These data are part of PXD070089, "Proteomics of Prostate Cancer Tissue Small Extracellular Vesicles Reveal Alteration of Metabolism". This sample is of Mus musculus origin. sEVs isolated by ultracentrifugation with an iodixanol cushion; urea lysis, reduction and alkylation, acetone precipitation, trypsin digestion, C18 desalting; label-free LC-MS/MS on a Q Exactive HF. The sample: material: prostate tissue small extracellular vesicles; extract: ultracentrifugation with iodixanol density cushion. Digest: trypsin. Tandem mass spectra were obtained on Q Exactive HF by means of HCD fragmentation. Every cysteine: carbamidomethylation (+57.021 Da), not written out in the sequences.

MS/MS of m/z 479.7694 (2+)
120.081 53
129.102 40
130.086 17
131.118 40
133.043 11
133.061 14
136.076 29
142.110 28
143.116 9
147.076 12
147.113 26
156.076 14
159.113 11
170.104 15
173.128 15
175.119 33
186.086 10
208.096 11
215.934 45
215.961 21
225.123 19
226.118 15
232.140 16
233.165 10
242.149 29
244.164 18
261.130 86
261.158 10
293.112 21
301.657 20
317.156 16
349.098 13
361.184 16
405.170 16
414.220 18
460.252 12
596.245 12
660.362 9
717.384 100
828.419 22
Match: LQGSLVEGR (high, 99%)
Mods: none; Elemental formula: C40H71N13O14; Calculated monoisotopic mass: 957.5243 Da; Precursor mass error: -0.1 ppm; Share of listed intensity explained: 29%; From protein: Aminopeptidase N (Anpep, P97449); Order not shown by the fragments: L1-Q2, S4-L5
What each peak is: 175.119: y1, 232.140: y2, 361.184: y3, 460.252: y4, 660.362: y6, 717.384: y7, 242.149: b2, 828.419: y8-NH3, 414.220: y8-H2O++, 225.123: b2-NH3